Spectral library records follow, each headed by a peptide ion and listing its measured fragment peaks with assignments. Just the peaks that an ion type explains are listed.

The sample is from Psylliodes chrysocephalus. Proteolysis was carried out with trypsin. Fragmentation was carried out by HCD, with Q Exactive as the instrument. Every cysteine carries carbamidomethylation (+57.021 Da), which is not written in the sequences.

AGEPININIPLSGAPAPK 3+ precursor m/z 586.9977
- 129.07 (12) (b2);
- 129.10 (11) (y1-H2O);
- 130.09 (8) (y1-NH3);
- 147.11 (18) (y1);
- 173.13 (5) (int(LS-CO));
- 183.11 (41) (int(LS-H2O));
- 183.15 (56) (int(PI-CO));
- 187.07 (8) (int(GE));
- 200.14 (14) (int(IN-CO));
- 201.12 (94) (int(LS));
- 211.14 (28) (int(PI));
- 226.15 (8) (y2-H2O);
- 227.10 (6) (int(EP));
- 228.13 (28) (int(IN));
- 244.17 (44) (y2);
- 258.11 (12) (b3);
- 298.18 (8) (y3-NH3);
- 325.19 (27) (int(PIN));
- 342.17 (11) (int(NIN));
- 412.26 (44) (y4);
- 419.25 (48) (y9^2);
- 426.23 (9) (int(PLSGA));
- 438.27 (16) (int(PINI));
- 455.26 (6) (int(ININ));
- 468.25 (8) (b5);
- 483.29 (6) (y5);
- 540.31 (23) (y6);
- 552.31 (22) (int(PININ));
- 565.26 (7) (b6-NH3);
- 627.35 (90) (y7);
- 665.40 (17) (int(PININI));
- 695.37 (16) (b7);
- 740.43 (32) (y8);
- 792.39 (16) (b8-NH3);
- 809.42 (24) (b8);
- 837.48 (100) (y9);
- 905.47 (7) (b9-NH3);
- 922.50 (17) (b9)
Match probability: 99%

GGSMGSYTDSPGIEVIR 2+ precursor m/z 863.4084
- 136.08 (14) (imm Y);
- 175.12 (23) (y1);
- 202.08 (29) (b3);
- 276.10 (7) (int(GSM));
- 288.20 (10) (y2);
- 305.13 (6) (a4);
- 315.11 (7) (b4-H2O);
- 333.12 (5) (b4);
- 372.13 (9) (b5-H2O);
- 387.27 (14) (y3);
- 390.14 (6) (b5);
- 459.17 (20) (b6-H2O);
- 477.18 (6) (b6);
- 516.31 (26) (y4);
- 640.24 (5) (b7);
- 723.28 (6) (b8-H2O);
- 783.47 (86) (y7);
- 854.40 (10) (parent-H2O^2);
- 870.51 (75) (y8);
- 985.53 (59) (y9);
- 1086.58 (100) (y10);
- 1249.64 (59) (y11);
- 1318.66 (4) (y12-H2O);
- 1336.68 (33) (y12);
- 1393.69 (58) (y13)
Match probability: 99%

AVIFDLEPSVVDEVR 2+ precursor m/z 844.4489
- 120.08 (7) (imm F);
- 143.12 (10) (a2);
- 171.11 (21) (b2);
- 175.12 (6) (y1);
- 201.12 (3) (int(DL-CO));
- 215.14 (2) (int(LE-CO));
- 229.12 (2) (int(DL));
- 233.16 (5) (int(IF-CO));
- 243.13 (4) (int(LE));
- 261.16 (3) (int(IF));
- 263.10 (4) (int(FD));
- 274.19 (7) (y2);
- 284.20 (22) (b3);
- 314.17 (1) (int(VVD));
- 358.16 (3) (int(DLE));
- 376.19 (22) (int(IFD));
- 403.23 (7) (y3);
- 431.27 (2) (b4);
- 450.74 (3) (y8^2);
- 475.25 (2) (int(VIFD));
- 489.27 (2) (int(IFDL));
- 505.23 (6) (int(FDLE));
- 546.29 (10) (b5);
- 617.32 (5) (y5);
- 659.38 (3) (b6);
- 788.41 (2) (b7);
- 803.43 (4) (y7);
- 882.47 (2) (y8-H2O);
- 883.45 (2) (y8-NH3);
- 900.48 (100) (y8);
- 1011.51 (5) (y9-H2O);
- 1029.52 (25) (y9);
- 1142.61 (18) (y10);
- 1257.63 (21) (y11);
- 1404.70 (21) (y12);
- 1517.79 (3) (y13)
Match probability: 99%